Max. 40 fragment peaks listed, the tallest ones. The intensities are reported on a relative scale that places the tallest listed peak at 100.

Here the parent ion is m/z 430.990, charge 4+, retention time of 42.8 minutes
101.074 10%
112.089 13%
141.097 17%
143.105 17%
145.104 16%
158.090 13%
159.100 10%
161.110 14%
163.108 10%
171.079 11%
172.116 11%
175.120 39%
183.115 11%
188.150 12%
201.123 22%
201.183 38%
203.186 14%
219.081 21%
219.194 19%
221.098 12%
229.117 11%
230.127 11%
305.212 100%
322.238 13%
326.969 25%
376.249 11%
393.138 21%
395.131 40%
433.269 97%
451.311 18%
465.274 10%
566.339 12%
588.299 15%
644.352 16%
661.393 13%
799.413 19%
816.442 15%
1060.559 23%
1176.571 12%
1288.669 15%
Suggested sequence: [+304.2054]-QLDMILDEQRR
Conf.: 0.99
Modified residues: an iTRAQ 8-plex tag on the N-terminus; Share of listed intensity explained: 45%; Bond coverage: 6 of 10; Taxon: Homo sapiens; Observed mass: 1719.931 Da
Interpreted peaks:
101.074 10% unknown
112.089 13% unknown
141.097 17% unknown
143.105 17% unknown
145.104 16% unknown
158.090 13% y1-NH3
159.100 10% unknown
161.110 14% unknown
163.108 10% unknown
171.079 11% unknown
172.116 11% unknown
175.120 39% y1
183.115 11% unknown
188.150 12% unknown
201.123 22% unknown
201.183 38% unknown
203.186 14% unknown
219.081 21% unknown
219.194 19% unknown
221.098 12% unknown
229.117 11% unknown
230.127 11% unknown
305.212 100% tag ion
322.238 13% unknown
326.969 25% unknown
376.249 11% unknown
393.138 21% unknown
395.131 40% unknown
433.269 97% b1
451.311 18% unknown
465.274 10% y7²⁺
566.339 12% unknown
588.299 15% y9²⁺
644.352 16% b3-NH3
661.393 13% b3
799.413 19% y6-NH3
816.442 15% y6
1060.559 23% y8
1176.571 12% unknown
1288.669 15% y10

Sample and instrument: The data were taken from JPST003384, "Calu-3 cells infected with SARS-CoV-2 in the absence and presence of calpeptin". The sample was obtained from Homo sapiens. Sample conditions: strain: Calu-3; material: cells. Enzyme used for proteolysis: trypsin. Instrument | TripleTOF 5600.